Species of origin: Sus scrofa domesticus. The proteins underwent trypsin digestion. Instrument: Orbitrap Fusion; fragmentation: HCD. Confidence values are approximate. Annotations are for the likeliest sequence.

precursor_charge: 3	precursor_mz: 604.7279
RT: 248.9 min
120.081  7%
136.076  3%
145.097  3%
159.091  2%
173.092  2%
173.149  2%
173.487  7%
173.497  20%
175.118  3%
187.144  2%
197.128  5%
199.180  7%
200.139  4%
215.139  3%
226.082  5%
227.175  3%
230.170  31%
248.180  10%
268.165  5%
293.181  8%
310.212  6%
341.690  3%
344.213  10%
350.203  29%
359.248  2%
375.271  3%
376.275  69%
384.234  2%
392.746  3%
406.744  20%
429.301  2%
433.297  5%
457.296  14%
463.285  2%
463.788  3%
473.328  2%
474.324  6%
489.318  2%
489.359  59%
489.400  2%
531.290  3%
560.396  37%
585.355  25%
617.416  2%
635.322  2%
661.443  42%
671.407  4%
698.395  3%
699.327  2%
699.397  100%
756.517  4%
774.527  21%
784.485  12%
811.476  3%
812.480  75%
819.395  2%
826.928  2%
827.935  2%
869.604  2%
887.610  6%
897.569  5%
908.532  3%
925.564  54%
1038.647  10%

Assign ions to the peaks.
376.275: y1; 489.359: y2; 560.396: y3; 661.443: y4; 774.527: y5; 887.610: y6; 344.213: b1; 457.296: b2; 585.355: b3; 699.397: b4; 812.480: b5; 925.564: b6; 1038.647: b7; 359.248: y1-NH3; 756.517: y5-H2O; 869.604: y6-H2O; 908.532: b6-NH3; 429.301: a2; 784.485: a5; 897.569: a6; 145.097: internal-TA-CO; 173.092: internal-TA; 187.144: internal-LT-CO; 197.128: internal-LT-H2O; 199.180: internal-LL-CO; 215.139: internal-LT; 227.175: internal-LL; 230.170: whole tag

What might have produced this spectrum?
* [TMT6plex]-NLQNLLILTAIK[TMT6plex] [99%]

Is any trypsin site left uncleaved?
Count: 0.

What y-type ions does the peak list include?
y1, y2, y3, y4, y5 and y6.

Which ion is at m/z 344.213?
m/z 344.213, ion b1, the first residue (N), charge 1+.